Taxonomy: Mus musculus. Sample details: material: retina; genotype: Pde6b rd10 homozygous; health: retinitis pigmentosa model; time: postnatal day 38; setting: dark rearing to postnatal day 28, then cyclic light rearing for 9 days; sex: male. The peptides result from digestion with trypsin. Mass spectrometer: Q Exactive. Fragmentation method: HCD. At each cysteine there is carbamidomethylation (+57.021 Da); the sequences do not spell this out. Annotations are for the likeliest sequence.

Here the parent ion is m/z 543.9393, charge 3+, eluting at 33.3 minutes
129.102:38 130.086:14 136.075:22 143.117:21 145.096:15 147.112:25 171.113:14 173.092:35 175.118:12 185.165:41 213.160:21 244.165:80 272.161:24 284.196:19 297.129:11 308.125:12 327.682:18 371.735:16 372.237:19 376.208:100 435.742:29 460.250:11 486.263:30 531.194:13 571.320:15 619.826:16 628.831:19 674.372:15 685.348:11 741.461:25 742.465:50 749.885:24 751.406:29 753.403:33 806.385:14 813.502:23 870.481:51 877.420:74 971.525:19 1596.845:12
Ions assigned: 147.11 = y1+; 870.48 = y7+; 435.74 = y7++; 971.53 = y8+; 486.26 = y8++; 571.32 = y10++; 628.83 = y11++; 749.89 = y13++; 129.10 = y1-H2O+; 130.09 = y1-NH3+; 619.83 = y11-H2O++; 272.16 = internal GLT
Likeliest peptide: MNQDGLTPQQRVDK, 90%
Mods: none
Molecular formula: C66H112N22O24S
Theoretical neutral mass: 1628.7941 Da
Intensity explained: 28%
Cleavages seen: 6 of 13
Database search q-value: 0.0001
Precursor neutral mass: 1628.796 Da
Residues whose order the peaks leave open: N2-Q3, G5-L6, P8-D13